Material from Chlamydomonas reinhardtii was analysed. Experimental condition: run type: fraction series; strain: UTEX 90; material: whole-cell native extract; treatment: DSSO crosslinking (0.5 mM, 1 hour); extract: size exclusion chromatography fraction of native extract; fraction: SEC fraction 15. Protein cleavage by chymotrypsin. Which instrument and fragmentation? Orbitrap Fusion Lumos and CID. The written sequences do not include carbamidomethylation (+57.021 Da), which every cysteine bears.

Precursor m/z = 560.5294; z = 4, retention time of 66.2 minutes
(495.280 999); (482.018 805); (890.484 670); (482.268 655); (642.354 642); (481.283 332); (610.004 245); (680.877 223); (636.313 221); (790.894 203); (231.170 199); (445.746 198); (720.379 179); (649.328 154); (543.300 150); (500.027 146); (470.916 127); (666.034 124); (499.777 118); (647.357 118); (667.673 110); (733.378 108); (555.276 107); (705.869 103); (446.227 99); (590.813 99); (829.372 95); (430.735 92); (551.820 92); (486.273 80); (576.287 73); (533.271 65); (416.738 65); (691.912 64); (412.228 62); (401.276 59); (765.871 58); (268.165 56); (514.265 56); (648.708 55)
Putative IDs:
1. DRRVAAEVDGEVLGEEFKGY: 0.60
Neutral mass: 2238.088 Da
Peak identities: 514.265 (y(4)), 829.372 (y(7)), 649.328 (b(12)++), 705.869 (b(13)++), 470.916 (b(13)+++), 667.673 (b(18)+++)